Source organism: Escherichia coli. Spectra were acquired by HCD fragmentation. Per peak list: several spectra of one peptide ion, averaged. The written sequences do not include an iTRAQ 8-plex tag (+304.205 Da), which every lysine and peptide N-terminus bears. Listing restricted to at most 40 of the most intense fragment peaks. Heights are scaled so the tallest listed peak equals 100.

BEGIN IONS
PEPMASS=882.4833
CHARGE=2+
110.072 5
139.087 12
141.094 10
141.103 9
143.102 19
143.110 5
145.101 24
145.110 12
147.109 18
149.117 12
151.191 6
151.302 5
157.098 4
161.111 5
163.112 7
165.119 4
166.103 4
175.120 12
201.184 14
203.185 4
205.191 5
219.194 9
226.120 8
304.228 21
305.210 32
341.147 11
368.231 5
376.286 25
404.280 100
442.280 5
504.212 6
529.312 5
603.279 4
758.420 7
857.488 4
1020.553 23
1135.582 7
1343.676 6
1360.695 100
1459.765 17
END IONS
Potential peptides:
#1 VPQDYVTQSGPLR - very high
PTMs: only the fixed ones; Backbone bonds with an ion: 8 of 12; Source protein: Uncharacterized protein YiaF (yiaF, P0ADK0); Order not fixed by the main ion series: P2-Q3, T7-Q8, G10-L12
Fragment ions: 404.280 -> b1, 1360.695 -> y12, 305.210 -> whole tag, 376.286 -> a1, 1020.553 -> y9, 175.120 -> y1, 341.147 -> internal PQD, 226.120 -> internal PQ, 1135.582 -> y10, 758.420 -> y7, 504.212 -> internal PQDY, 1343.676 -> y12-17, 529.312 -> y5, 368.231 -> y3-17, 442.280 -> y4, 857.488 -> y8, 603.279 -> internal PQDYV